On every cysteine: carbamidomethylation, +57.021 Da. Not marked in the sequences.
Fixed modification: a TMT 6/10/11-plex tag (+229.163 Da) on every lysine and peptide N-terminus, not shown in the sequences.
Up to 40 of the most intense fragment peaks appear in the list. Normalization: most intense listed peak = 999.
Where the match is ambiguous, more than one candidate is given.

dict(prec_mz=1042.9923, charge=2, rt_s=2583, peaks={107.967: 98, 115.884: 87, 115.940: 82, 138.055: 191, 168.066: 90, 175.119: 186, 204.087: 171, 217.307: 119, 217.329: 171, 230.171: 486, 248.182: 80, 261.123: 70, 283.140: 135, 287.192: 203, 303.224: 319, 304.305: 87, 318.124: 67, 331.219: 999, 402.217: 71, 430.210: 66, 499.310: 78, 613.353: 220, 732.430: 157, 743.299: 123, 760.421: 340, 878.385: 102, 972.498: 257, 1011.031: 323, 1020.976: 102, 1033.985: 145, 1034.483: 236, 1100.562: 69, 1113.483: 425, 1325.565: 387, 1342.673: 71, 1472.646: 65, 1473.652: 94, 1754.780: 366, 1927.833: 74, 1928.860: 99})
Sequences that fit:
1) TPANFPDAGLEMNYCR: 99%
Modified residues: only the fixed ones | Chemical formula: C87[13C]4H138N23[15N]O28S2 | Calculated monoisotopic mass: 2083.9658 Da | Precursor mass error: +2.0 ppm | Explained intensity: 69% | Bond coverage: 8 of 15 | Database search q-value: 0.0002 | Protein: Plasminogen (Plg, Q01177) | Residues: 411-426 | Species: Rattus norvegicus
Explained peaks:
y1	175.119
cleaved tag	230.171
internal PAN	283.140
a1	303.224
y2-NH3	318.124
b1	331.219
internal PANF	430.210
b3	499.310
b4	613.353
a5	732.430
y5	743.299
b5	760.421
b7	972.498
precursor-H2O²⁺	1033.985
precursor-NH3²⁺	1034.483
b9	1100.562
y9	1113.483
y11	1325.565
y12	1472.646
y12 isotope	1473.652
y15	1754.780

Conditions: The sample originates from Rattus norvegicus. The sample: material: adenohypophysis; multiplexed conditions: negative control and GnRH (gonadorelin) treated. Proteolysis was carried out with trypsin. The instrument was Q Exactive HF, and the fragmentation method was HCD.